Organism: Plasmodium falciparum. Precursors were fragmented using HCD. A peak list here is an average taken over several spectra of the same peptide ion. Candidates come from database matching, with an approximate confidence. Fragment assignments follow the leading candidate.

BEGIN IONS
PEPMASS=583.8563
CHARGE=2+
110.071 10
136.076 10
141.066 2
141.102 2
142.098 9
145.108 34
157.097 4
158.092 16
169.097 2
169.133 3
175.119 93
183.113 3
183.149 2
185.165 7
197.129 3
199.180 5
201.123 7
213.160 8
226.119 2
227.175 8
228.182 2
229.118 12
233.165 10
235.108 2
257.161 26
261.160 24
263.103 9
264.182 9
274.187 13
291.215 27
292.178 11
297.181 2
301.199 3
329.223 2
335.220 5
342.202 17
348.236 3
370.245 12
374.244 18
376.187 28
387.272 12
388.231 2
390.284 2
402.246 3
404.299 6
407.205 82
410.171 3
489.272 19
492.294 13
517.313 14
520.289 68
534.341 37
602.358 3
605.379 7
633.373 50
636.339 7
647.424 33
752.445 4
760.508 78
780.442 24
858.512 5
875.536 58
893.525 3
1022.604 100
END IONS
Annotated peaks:
m/z 145.108: whole tag
m/z 158.092: y1-NH3
m/z 175.119: y1
m/z 185.165: int. LV-CO
m/z 199.180: int. LI-CO
m/z 201.123: int. DL-CO
m/z 213.160: int. LV
m/z 227.175: int. LI
m/z 228.182: int. LI M+1
m/z 229.118: int. DL
m/z 233.165: int. IF-CO
m/z 257.161: y2-NH3
m/z 261.160: int. IF
m/z 264.182: a1
m/z 274.187: y2
m/z 292.178: b1
m/z 342.202: int. DLI
m/z 370.245: y3-NH3
m/z 374.244: int. LIF
m/z 387.272: y3
m/z 407.205: b2
m/z 489.272: int. DLIF
m/z 492.294: a3
m/z 517.313: y4-NH3
m/z 520.289: b3
m/z 534.341: y4
m/z 605.379: a4
m/z 633.373: b4
m/z 647.424: y5
m/z 752.445: a5
m/z 760.508: y6
m/z 780.442: b5
m/z 858.512: y7-NH3
m/z 875.536: y7
m/z 893.525: b6
Possible identities: {"[iTRAQ4plex]-FDLIFLVR": "firm, 99%"}
Modifications: an iTRAQ 4-plex tag on the N-terminus
Share of listed intensity explained: 76%